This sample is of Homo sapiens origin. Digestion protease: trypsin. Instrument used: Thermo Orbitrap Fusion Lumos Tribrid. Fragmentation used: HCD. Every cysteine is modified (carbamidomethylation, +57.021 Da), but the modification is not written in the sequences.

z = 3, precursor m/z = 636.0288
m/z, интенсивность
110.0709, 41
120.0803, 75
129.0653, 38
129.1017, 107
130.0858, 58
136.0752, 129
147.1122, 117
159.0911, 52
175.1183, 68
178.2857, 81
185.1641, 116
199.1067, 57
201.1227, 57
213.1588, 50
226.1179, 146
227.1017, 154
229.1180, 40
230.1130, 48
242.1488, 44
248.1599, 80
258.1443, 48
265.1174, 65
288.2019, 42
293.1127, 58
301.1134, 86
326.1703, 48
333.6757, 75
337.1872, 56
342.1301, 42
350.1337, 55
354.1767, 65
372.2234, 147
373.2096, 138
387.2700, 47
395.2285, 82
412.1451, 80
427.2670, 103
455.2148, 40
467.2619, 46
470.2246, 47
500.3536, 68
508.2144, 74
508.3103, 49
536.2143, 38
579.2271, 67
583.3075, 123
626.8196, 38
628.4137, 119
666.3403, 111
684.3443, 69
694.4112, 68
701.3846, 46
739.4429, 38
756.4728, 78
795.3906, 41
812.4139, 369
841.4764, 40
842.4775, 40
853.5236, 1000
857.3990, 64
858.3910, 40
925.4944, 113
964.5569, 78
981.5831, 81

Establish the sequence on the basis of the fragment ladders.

Precursor at m/z 636.0288 and 3+, hence neutral mass 1905.065 Da.

The y-ion series, read from the C-terminus, with a start of 19.018 (water plus a proton):
y1 175.1183: +156.1005 = R
y2 288.2019: +113.0836 = L/I
y3 387.2700: +99.0681 = V
y4 500.3536: +113.0836 = L/I
y5 628.4137: +128.0601 = Q
y6 756.4728: +128.0591 = Q
y7 853.5236: +97.0508 = P
y8 981.5831: +128.0595 = Q
Beyond the last y ion, up to the whole peptide (MH+): 924.49 = a gap, not read here

Starting from a proton (1.007), the b series reads from the N-terminus:
b 470.2246: +469.2173 = a gap, not read here
b 583.3075: +113.0829 = L/I
b 812.4139: +229.1064 = a gap consistent with Q + T
b 925.4944: +113.0805 = L/I

Combined: {469.2173}L{229.1064}LQPQQLVLR. These steps give only the mass of each gap. L = Leu or Ile.

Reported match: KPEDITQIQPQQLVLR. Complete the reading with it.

Gap 469.2173 -> KPED (469.217)
Gap 229.1064 -> TQ (229.106)
Total: 1905.068 Da calculated, 1905.065 Da from the precursor.

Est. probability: 99%
Peaks accounted for: 175.1183 y1; 288.2019 y2; 387.2700 y3; 500.3536 y4; 628.4137 y5; 756.4728 y6; 853.5236 y7; 427.2670 y7^2; 981.5831 y8; 470.2246 b4; 583.3075 b5; 812.4139 b7; 925.4944 b8; 739.4429 y6-17; 964.5569 y8-17; 337.1872 b3-18; 227.1017 b4-17^2; 666.3403 b6-18; 333.6757 b6-18^2; 795.3906 b7-17; 185.1641 int. LV-28; 201.1227 int. DI-28; 213.1588 int. LV; 226.1179 int. QP; 229.1180 int. DI; 230.1130 int. TQ; 242.1488 int. QI; 342.1301 int. PED; 354.1767 int. QPQ; 455.2148 int. PEDI; 467.2619 int. QIQP